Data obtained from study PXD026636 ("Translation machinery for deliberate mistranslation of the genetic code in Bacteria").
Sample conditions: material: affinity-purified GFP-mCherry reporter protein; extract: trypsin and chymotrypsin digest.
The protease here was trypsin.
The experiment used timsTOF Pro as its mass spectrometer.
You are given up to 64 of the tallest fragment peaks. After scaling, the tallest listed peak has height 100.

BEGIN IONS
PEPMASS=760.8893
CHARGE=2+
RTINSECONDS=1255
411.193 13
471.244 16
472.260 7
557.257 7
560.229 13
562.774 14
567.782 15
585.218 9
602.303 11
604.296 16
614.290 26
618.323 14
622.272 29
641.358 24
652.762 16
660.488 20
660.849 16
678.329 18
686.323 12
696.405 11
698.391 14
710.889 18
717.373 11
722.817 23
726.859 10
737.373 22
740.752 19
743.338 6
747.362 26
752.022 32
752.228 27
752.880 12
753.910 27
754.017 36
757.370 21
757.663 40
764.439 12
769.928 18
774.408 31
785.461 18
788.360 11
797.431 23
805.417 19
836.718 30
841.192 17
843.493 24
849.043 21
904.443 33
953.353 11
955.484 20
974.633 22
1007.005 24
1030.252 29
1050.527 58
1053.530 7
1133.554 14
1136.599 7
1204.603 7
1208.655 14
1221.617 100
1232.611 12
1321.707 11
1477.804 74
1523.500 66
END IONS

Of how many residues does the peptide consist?
Its length is 13 residues.

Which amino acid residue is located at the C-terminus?
Arginine, R.

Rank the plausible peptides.
AEVK(+43.01)FEGDTLVNR 90%

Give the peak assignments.
602.303,y10-18^2
618.323,b5
660.849,y11^2
747.362,b6
774.408,y7
1050.527,y9
1133.554,b10
1204.603,y10-17
1221.617,y10
1232.611,b11

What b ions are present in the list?
b5, b6, b10 and b11.

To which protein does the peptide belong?
Green fluorescent protein (GFP, P42212, Aequorea victoria), residues 110 to 122.

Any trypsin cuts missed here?
It has none.